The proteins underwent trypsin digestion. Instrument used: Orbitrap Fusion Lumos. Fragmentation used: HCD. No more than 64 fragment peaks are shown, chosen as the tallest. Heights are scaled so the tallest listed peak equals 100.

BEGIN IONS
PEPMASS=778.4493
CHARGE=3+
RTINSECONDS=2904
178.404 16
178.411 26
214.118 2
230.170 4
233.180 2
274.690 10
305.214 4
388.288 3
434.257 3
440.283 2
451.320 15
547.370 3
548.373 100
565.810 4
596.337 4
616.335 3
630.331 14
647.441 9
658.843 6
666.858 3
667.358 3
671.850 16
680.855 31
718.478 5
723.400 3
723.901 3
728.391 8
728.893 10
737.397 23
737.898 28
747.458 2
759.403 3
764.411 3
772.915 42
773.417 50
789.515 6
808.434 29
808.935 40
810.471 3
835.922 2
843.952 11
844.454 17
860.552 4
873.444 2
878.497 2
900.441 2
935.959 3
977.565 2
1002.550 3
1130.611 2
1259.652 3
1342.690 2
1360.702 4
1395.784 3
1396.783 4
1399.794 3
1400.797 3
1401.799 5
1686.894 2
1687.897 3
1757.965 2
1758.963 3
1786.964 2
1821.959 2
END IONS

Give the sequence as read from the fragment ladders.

Precursor m/z = 778.4493, charge = 3+, neutral mass = 2332.326 Da.

Take water plus a proton (19.018) as the start and read the y series from the C-terminus:
y1 451.320: +432.302 = K(+304.21)
y2 548.373: +97.053 = P
y3 647.441: +99.068 = V
y4 718.478: +71.037 = A
y5 789.515: +71.037 = A
y6 860.552: +71.037 = A
From the last y ion up to MH+: 1472.78 = a gap, not read here

The b series goes from the N-terminus, and its starting value is a proton (1.007):
b ion 1002.550: +1001.543 = a gap, not read here
b ion 1130.611: +128.061 = Q
b ion 1259.652: +129.041 = E
b ion 1360.702: +101.050 = T
b ion 1686.894: +326.192 = a gap, not read here
Going from the last b ion to the whole peptide (MH+ minus water): 628.43 = a gap, not read here

Given the precursor mass, the b ion at 1360.702 and the y ion at 860.552 break bonds that are 113.09 apart: L/I

That gives <gap 1001.543>QETLAAAVPK(tmtpro); these steps do not settle the rest. I and L are not distinguished.

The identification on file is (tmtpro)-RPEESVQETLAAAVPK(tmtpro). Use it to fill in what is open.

1001.543: (tmtpro)-RPEESV, 1001.547 by calculation
Its calculated mass is 2332.325 Da, and the precursor gives 2332.326.

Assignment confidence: 99%
Fragment annotation:
  214.12 internal AAA
  274.69 y2^2
  305.21 whole tag
  451.32 y1
  548.37 y2
  565.81 b7^2
  630.33 b8^2
  647.44 y3
  671.85 b9-H2O^2
  680.86 b9^2
  718.48 y4
  728.39 b10-H2O^2
  728.89 b10-H2O^2 13C
  737.40 b10^2
  737.90 b10^2 13C
  772.92 b11^2
  773.42 b11^2 13C
  789.52 y5
  808.43 b12^2
  808.94 b12^2 13C
  843.95 b13^2
  844.45 b13^2 13C
  860.55 y6
  1002.55 b6
  1130.61 b7
  1259.65 b8
  1342.69 b9-H2O
  1360.70 b9
  1686.89 b13
  1687.90 b13 13C
  1757.97 y14-H2O
  1758.96 y14-H2O 13C